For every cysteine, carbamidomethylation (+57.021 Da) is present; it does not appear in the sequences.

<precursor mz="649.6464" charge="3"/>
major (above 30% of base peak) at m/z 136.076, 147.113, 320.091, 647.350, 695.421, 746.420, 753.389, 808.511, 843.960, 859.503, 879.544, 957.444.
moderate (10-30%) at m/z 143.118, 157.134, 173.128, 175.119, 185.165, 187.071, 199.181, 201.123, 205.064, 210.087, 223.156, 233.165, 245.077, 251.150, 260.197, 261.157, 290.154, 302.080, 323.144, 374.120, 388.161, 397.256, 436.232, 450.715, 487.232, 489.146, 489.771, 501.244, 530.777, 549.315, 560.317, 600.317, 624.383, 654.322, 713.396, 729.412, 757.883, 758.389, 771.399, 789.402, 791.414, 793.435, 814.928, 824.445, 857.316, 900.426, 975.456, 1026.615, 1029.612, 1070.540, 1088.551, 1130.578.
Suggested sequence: DGM[Oxidation]LDDEEFALANHLIK 0.99
Formula: C84H131N21O30S | Monoisotopic mass: 1945.9091 Da | Error: +4.2 ppm | Source protein: EH domain-containing protein 3 (Ehd3, Q9QXY6)
What each peak is: 695.421 y6; 879.544 y8; 320.091 b3; 808.511 y7; 147.113 y1; 1026.615 y9; 260.197 y2; 624.383 y5; 758.389 y13(2+) M+1; 757.883 y13(2+); 302.080 b3-H2O; 857.316 b8-CH4SO; 374.120 int DEE; 489.146 int DDEE; 436.232 int LANH; 323.144 int ANH

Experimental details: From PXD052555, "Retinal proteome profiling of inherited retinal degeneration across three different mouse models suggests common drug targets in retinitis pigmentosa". Material from Mus musculus was analysed. Recorded for this sample: material: retina; genotype: Pde6b rd10 homozygous; health: retinitis pigmentosa model; time: postnatal day 38; setting: dark rearing to postnatal day 28, then cyclic light rearing for 9 days; sex: female. Proteolysis was carried out with trypsin. Peptides were fragmented with HCD and the spectra were recorded on Q Exactive.